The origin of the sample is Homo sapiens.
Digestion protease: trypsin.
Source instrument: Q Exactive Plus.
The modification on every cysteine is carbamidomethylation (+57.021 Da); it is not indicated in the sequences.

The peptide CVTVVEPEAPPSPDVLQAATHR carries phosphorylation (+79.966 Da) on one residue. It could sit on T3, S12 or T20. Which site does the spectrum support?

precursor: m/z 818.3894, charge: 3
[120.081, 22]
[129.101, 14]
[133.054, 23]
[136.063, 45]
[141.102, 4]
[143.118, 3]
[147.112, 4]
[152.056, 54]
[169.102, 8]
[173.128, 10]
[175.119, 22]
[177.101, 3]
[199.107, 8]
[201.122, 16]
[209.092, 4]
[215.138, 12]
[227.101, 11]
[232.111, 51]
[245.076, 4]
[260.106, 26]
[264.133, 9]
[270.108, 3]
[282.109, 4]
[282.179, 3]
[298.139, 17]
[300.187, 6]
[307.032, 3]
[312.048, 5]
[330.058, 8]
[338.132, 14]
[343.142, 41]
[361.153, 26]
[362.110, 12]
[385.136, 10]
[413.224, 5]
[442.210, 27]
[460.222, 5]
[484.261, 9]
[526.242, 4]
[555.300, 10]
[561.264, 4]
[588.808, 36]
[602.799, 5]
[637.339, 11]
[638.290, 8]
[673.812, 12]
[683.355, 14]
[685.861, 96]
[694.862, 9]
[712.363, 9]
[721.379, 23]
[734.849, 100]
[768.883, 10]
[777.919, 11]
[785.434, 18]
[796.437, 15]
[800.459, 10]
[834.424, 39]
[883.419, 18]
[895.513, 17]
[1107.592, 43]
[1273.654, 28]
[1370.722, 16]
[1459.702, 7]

Supporting ion data: y7 at 796.437, y8 at 895.513 and y10 at 1107.592. Fit: S12, not T20. On the basis of b3 at 361.153, y13^2 at 734.849 and y16^2 at 883.419, the site that fits is S12, not T3. The position is S12, as in CVTVVEPEAPPS[+79.9663]PDVLQAATHR.

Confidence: confident
Assignments: 175.12 is y1, 413.22 is y3, 484.26 is y4, 555.30 is y5, 683.36 is y6, 796.44 is y7, 895.51 is y8, 1107.59 is y10, 734.85 is y13^2, 883.42 is y16^2, 260.11 is b2, 361.15 is b3, 460.22 is b4, 588.81 is y11-H3PO4^2, 1273.65 is y12-H3PO4, 637.34 is y12-H3PO4^2, 1370.72 is y13-H3PO4, 685.86 is y13-H3PO4^2, 721.38 is y14-H3PO4^2, 834.42 is y16-H3PO4^2, 343.14 is b3-H2O, 442.21 is b4-H2O, 232.11 is a2, 173.13 is VT-CO internal, 199.11 is EP-CO internal, 201.12 is VT internal, 209.09 is EP-H2O internal, 227.10 is EP internal, 298.14 is PEA internal, 362.11 is PPS[+79.9663] internal